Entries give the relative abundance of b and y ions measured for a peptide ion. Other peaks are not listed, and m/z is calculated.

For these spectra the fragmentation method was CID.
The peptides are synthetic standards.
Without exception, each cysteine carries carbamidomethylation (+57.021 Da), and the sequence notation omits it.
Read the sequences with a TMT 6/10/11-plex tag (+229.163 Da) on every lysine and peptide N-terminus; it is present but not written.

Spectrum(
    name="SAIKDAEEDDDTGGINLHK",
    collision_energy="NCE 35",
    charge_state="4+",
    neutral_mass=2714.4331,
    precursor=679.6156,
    mz=np.array([257.171, 285.187, 313.713, 317.202, 356.884, 370.734, 376.276, 388.239, 427.276, 429.794, 433.568, 455.787, 471.911, 484.298, 487.308, 501.323, 513.335, 514.925, 522.826, 534.822, 557.939, 581.618, 587.348, 592.335, 619.960, 626.419, 649.849, 651.869, 707.362, 709.382, 739.046, 740.462, 766.896, 771.883, 776.741, 780.729, 800.420, 824.409, 836.405, 853.546, 871.923, 874.933, 903.444, 910.567, 931.955, 967.589, 973.608, 988.497, 1045.518, 1102.060, 1200.126]),
    intensity=np.array([18, 1, 6, 1, 1, 9, 46, 3, 3, 6, 2, 5, 1, 4, 63, 4, 82, 3, 14, 43, 2, 2, 15, 16, 4, 20, 12, 12, 3, 19, 2, 24, 29, 12, 6, 15, 3, 44, 4, 30, 26, 10, 15, 2, 100, 3, 3, 30, 29, 25, 2]),
    assignment=["y2^2", "y5^3", "y3^2", "b1", "y8^3", "y4^2", "y1", "b2", "y5^2", "b4^2", "y10^3", "y6^2", "y11^3", "y7^2", "b5^2", "b3", "y2", "y12^3", "b6^2", "y8^2", "y13^3", "y14^3", "b7^2", "y9^2", "y15^3", "y3", "y10^2", "b8^2", "y11^2", "b9^2", "y16^3", "y4", "b10^2", "y12^2", "y17^3", "b18^3", "y18^3", "b11^2", "y13^2", "y5", "y14^2", "b12^2", "b13^2", "y6", "b14^2", "y7", "b5", "b15^2", "b16^2", "b17^2", "y18^2"]
)

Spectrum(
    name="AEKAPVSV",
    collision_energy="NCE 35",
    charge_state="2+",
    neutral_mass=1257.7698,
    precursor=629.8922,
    mz=np.array([301.207, 401.239, 415.271, 429.776, 430.250, 472.277, 478.302, 479.792, 527.837, 571.353, 787.508, 829.534, 858.545, 958.577]),
    intensity=np.array([4, 3, 9, 25, 18, 1, 18, 1, 100, 44, 6, 9, 11, 6]),
    assignment=["b1", "y4", "y6^2", "b4^2", "b2", "y5", "b5^2", "y7^2", "b6^2", "b7^2", "b3", "y6", "b4", "y7"]
)

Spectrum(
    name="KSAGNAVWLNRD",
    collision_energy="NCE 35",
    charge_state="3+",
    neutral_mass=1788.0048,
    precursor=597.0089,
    mz=np.array([294.218, 337.734, 352.180, 373.252, 401.714, 404.189, 437.233, 458.784, 494.303, 517.273, 543.837, 558.283, 587.428, 636.877, 693.419, 703.352, 745.497, 750.440, 802.421, 873.458, 916.562, 987.501, 1044.522, 1086.667, 1115.559, 1202.591]),
    intensity=np.array([3, 7, 1, 10, 8, 5, 2, 49, 85, 13, 100, 98, 8, 27, 21, 34, 2, 20, 20, 8, 2, 6, 7, 4, 3, 4]),
    assignment=["b1^2", "b2^2", "y5^2", "b3^2", "y6^2", "y3", "y7^2", "b5^2", "b6^2", "y4", "b7^2", "y10^2", "b1", "b8^2", "b9^2", "y5", "b3", "b10^2", "y6", "y7", "b5", "y8", "y9", "b7", "y10", "y11"]
)

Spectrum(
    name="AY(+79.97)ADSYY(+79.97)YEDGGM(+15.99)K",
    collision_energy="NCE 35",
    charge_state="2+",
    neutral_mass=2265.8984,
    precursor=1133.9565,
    mz=np.array([376.276, 523.311, 544.237, 580.333, 615.274, 637.354, 730.301, 752.381, 817.333, 881.424, 980.396, 983.856, 1044.487, 1223.426, 1287.517, 1386.489, 1450.580, 1515.532, 1537.612, 1630.559, 1652.639, 1687.580, 1723.676, 1744.602, 1891.637, 1966.706]),
    intensity=np.array([12, 2, 10, 3, 7, 52, 100, 14, 10, 9, 12, 2, 42, 21, 11, 9, 5, 17, 44, 72, 5, 4, 4, 3, 4, 1]),
    assignment=["y1", "y2", "b2", "y3", "b3", "y4", "b4", "y5", "b5", "y6", "b6", "y13^2", "y7", "b7", "y8", "b8", "y9", "b9", "y10", "b10", "y11", "b11", "y12", "b12", "b13", "y13"]
)

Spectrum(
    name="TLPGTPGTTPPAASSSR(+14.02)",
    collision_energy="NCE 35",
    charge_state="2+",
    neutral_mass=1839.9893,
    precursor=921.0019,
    mz=np.array([331.218, 393.709, 444.302, 450.231, 521.268, 541.355, 571.794, 598.376, 689.358, 699.424, 755.897, 786.410, 853.498, 887.458, 954.546, 988.506, 1045.527, 1055.593, 1142.580, 1243.628, 1300.649, 1320.736, 1391.773, 1397.702, 1510.786, 1652.869]),
    intensity=np.array([18, 2, 44, 2, 1, 1, 5, 7, 4, 40, 7, 36, 2, 9, 6, 3, 4, 22, 83, 4, 7, 2, 2, 100, 7, 2]),
    assignment=["b1", "y8^2", "b2", "y4", "y5", "b3", "y12^2", "b4", "y7", "b5", "y16^2", "y8", "b7", "y9", "b8", "y10", "y11", "b9", "y12", "y13", "y14", "b12", "b13", "y15", "y16", "b16"]
)

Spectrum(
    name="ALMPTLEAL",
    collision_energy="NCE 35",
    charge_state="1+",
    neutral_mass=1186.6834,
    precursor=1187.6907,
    mz=np.array([414.291, 545.332, 642.385, 643.366, 743.432, 774.407, 856.516, 887.491, 985.559, 1056.596]),
    intensity=np.array([26, 73, 2, 13, 19, 5, 34, 2, 100, 77]),
    assignment=["b2", "b3", "b4", "y6", "b5", "y7", "b6", "y8", "b7", "b8"]
)

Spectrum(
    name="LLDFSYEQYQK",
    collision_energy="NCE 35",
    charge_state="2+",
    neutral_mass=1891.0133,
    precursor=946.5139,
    mz=np.array([343.254, 376.276, 456.338, 504.334, 571.365, 667.398, 718.434, 775.390, 795.456, 805.466, 924.499, 968.529, 1087.562, 1097.572, 1174.594, 1225.630, 1321.663, 1388.694, 1436.690, 1516.752, 1549.774]),
    intensity=np.array([16, 13, 16, 12, 100, 18, 16, 1, 23, 15, 19, 8, 17, 22, 25, 15, 93, 11, 23, 12, 24]),
    assignment=["b1", "y1", "b2", "y2", "b3", "y3", "b4", "y10^2", "y4", "b5", "y5", "b6", "y6", "b7", "y7", "b8", "y8", "b9", "y9", "b10", "y10"]
)

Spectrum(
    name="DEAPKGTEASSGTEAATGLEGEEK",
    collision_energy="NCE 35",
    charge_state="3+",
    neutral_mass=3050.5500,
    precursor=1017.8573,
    mz=np.array([345.197, 346.195, 376.276, 474.240, 500.297, 505.318, 545.277, 546.293, 579.332, 617.330, 634.361, 642.330, 643.853, 679.372, 691.382, 722.888, 732.375, 766.404, 794.915, 804.402, 820.425, 845.438, 847.918, 883.436, 909.960, 933.509, 945.478, 947.958, 980.997, 990.531, 998.481, 999.588, 1026.992, 1031.521, 1056.609, 1060.031, 1091.578, 1116.573, 1157.657, 1162.615, 1181.095, 1209.605, 1233.652, 1254.147, 1274.127, 1286.699, 1289.666, 1338.648, 1354.187, 1357.736, 1362.695, 1444.768, 1463.743, 1520.764, 1531.800, 1607.796, 1689.870, 1694.828, 1765.865]),
    intensity=np.array([16, 5, 24, 13, 3, 24, 11, 2, 3, 2, 8, 2, 22, 10, 71, 10, 5, 11, 8, 5, 43, 24, 5, 5, 30, 24, 94, 5, 57, 100, 8, 43, 2, 6, 3, 19, 62, 22, 3, 43, 22, 6, 41, 17, 17, 5, 17, 17, 14, 5, 13, 3, 10, 13, 11, 8, 3, 5, 3]),
    assignment=["b1", "y4^2", "y1", "b2", "b5^2", "y2", "b3", "y8^2", "b7^2", "y10^2", "y3", "b4", "b8^2", "b9^2", "y4", "b10^2", "y12^2", "b11^2", "b12^2", "y14^2", "y5", "b13^2", "y15^2", "y16^2", "b14^2", "y6", "b15^2", "y17^2", "b16^2", "y7", "y18^2", "b5", "y19^2", "b17^2", "b6", "b18^2", "y8", "b19^2", "b7", "y9", "b20^2", "b21^2", "y10", "y21^2", "b22^2", "b8", "y22^2", "b23^2", "y23^2", "b9", "y11", "b10", "y12", "y13", "b11", "y14", "b13", "y15", "y16"]
)

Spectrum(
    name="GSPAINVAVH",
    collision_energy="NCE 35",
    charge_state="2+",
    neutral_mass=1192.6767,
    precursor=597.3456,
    mz=np.array([255.145, 326.182, 374.224, 425.251, 471.276, 539.294, 542.314, 652.378, 655.398, 723.415, 769.441, 820.468, 868.509, 939.546, 1038.615]),
    intensity=np.array([11, 7, 3, 3, 2, 26, 12, 1, 14, 1, 32, 3, 22, 46, 100]),
    assignment=["y2", "y3", "b2", "y4", "b3", "y5", "b4", "y6", "b5", "y7", "b6", "y8", "b7", "b8", "b9"]
)

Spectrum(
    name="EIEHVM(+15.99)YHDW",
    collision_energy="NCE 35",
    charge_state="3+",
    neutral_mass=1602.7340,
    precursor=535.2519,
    mz=np.array([205.097, 320.124, 359.213, 369.703, 384.145, 419.237, 433.679, 457.183, 472.297, 492.755, 502.208, 574.286, 601.339, 620.246, 623.271, 642.816, 700.329, 738.398, 767.282, 837.467, 866.350, 984.502, 1147.566]),
    intensity=np.array([10, 23, 4, 56, 3, 37, 10, 7, 10, 25, 11, 20, 27, 6, 4, 54, 100, 15, 13, 4, 8, 3, 3]),
    assignment=["y1", "y2", "b1", "b4^2", "y5^2", "b5^2", "y6^2", "y3", "b2", "b6^2", "y7^2", "b7^2", "b3", "y4", "y9^2", "b8^2", "b9^2", "b4", "y5", "b5", "y6", "b6", "b7"]
)

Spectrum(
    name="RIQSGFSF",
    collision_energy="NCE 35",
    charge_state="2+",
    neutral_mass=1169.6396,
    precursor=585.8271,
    mz=np.array([166.086, 253.118, 357.727, 386.271, 459.772, 499.355, 503.288, 627.414, 714.446, 771.467, 918.536, 1005.568]),
    intensity=np.array([2, 23, 6, 28, 45, 6, 100, 8, 2, 9, 26, 8]),
    assignment=["y1", "y2", "b4^2", "b1", "b6^2", "b2", "b7^2", "b3", "b4", "b5", "b6", "b7"]
)

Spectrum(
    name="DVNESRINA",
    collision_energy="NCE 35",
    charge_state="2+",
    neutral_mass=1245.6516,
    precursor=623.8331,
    mz=np.array([204.098, 317.182, 345.197, 444.266, 451.738, 465.746, 473.283, 522.288, 558.308, 560.315, 579.309, 687.351, 689.358, 774.383, 803.401, 902.469, 930.484]),
    intensity=np.array([2, 2, 35, 15, 7, 57, 4, 9, 25, 100, 93, 99, 11, 10, 15, 31, 1]),
    assignment=["y2", "y3", "b1", "b2", "y8^2", "b6^2", "y4", "b7^2", "b3", "y5", "b8^2", "b4", "y6", "b5", "y7", "y8", "b6"]
)

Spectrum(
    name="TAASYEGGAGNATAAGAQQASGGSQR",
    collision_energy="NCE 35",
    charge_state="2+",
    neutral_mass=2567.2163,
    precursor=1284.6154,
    mz=np.array([390.210, 402.255, 447.231, 473.292, 504.252, 560.324, 591.284, 645.313, 662.322, 723.387, 790.380, 852.430, 909.452, 918.439, 966.473, 989.476, 1037.510, 1046.497, 1048.473, 1083.992, 1094.532, 1117.534, 1119.510, 1188.572, 1208.574, 1289.619, 1360.656, 1380.659, 1451.696, 1474.699, 1522.734, 1531.721, 1579.755, 1602.758, 1650.792, 1659.779, 1716.801, 1778.851, 1845.843, 1906.909, 1977.946]),
    intensity=np.array([1, 16, 2, 26, 11, 35, 21, 3, 23, 30, 22, 94, 28, 26, 43, 20, 49, 92, 3, 1, 20, 81, 4, 64, 52, 21, 39, 33, 33, 17, 42, 59, 12, 21, 20, 25, 100, 13, 27, 11, 12]),
    assignment=["y3", "b2", "y4", "b3", "y5", "b4", "y6", "y14^2", "y7", "b5", "y8", "b6", "b7", "y9", "b8", "y10", "b9", "y11", "y23^2", "y24^2", "b10", "y12", "y25^2", "y13", "b11", "y14", "y15", "b13", "b14", "y16", "b15", "y17", "b16", "y18", "b17", "y19", "y20", "b18", "y21", "b19", "b20"]
)

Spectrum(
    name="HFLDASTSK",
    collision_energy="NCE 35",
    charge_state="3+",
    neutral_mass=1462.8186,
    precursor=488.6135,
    mz=np.array([188.642, 257.652, 282.681, 314.194, 326.197, 361.716, 367.229, 371.708, 376.276, 407.226, 419.229, 450.742, 463.308, 475.771, 501.266, 514.298, 544.782, 549.306, 564.355, 627.382, 651.387, 722.425, 742.409, 813.446, 837.452, 900.478]),
    intensity=np.array([2, 1, 9, 9, 4, 1, 3, 64, 45, 100, 2, 56, 79, 4, 14, 6, 21, 1, 34, 8, 21, 4, 5, 15, 2, 4]),
    assignment=["y1^2", "b2^2", "y3^2", "b3^2", "y4^2", "y5^2", "b1", "b4^2", "y1", "b5^2", "y6^2", "b6^2", "y2", "y7^2", "b7^2", "b2", "b8^2", "y8^2", "y3", "b3", "y4", "y5", "b4", "b5", "y6", "b6"]
)